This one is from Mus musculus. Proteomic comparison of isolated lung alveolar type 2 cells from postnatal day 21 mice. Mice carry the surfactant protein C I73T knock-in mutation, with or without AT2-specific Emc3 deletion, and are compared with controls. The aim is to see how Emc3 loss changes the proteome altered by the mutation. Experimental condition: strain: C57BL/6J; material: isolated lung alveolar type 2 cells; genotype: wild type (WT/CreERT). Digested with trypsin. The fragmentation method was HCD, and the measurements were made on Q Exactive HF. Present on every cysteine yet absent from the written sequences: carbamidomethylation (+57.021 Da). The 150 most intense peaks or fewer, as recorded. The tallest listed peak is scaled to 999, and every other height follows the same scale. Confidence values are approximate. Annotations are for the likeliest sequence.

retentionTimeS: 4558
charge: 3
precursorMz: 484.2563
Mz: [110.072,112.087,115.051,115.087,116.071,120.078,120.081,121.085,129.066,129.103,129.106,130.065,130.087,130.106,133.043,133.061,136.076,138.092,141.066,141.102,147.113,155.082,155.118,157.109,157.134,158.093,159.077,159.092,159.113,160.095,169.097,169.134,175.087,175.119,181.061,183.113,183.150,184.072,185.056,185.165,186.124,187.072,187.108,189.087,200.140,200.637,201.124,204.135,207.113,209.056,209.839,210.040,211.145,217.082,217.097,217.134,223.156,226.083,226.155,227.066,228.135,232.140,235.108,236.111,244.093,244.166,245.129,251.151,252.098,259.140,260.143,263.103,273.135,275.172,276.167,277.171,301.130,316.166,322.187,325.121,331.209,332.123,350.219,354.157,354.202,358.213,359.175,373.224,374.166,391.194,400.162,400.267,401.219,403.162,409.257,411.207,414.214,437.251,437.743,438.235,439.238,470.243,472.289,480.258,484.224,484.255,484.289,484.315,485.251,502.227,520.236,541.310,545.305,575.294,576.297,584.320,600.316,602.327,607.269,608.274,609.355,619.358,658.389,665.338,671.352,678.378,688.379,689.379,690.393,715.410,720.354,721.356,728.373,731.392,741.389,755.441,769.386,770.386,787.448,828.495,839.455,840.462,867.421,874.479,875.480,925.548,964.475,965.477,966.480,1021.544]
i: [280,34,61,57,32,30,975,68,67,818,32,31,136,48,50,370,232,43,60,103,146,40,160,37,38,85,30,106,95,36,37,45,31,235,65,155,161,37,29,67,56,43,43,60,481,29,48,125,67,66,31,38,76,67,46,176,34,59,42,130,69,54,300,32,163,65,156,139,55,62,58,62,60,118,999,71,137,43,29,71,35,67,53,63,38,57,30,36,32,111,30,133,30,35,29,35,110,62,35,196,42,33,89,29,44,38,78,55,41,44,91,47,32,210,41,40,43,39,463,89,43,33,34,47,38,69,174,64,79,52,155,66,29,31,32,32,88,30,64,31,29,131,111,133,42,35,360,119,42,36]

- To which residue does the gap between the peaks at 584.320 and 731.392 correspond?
  The difference is 147.072, which corresponds to phenylalanine (F), residue mass 147.068.

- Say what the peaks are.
  y2 (276.167); immonium F (120.081); a2 (200.140); y5 (607.269); y8 (964.475); y1 (175.119); y6 (720.354); y8 isotope (965.477); y7 (867.421); y3 (391.194); y4 (520.236); y5 isotope (608.274); y1-NH3 (158.093); y2 isotope (277.171); b2 (228.135); immonium F isotope (121.085); y6 isotope (721.356); y2-NH3 (259.140); int. PFL (358.213); y4-H2O (502.227); y8 2nd isotope (966.480); b5 (584.320); y1-H2O (157.109); int. LMK (373.224); immonium R-NH3 (112.087); b4-NH3 (470.243); y3-NH3 (374.166); b6 (731.392); b3 (359.175)

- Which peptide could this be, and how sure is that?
  NLMKPFLSEDTR
Estimated probability: 90%
Competing matches: none

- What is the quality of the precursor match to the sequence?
  Computed m/z 484.2501, giving +12.7 ppm error.

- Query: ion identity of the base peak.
  The peak at m/z 276.167 is y2: the last 2 residues (TR), charge 1+.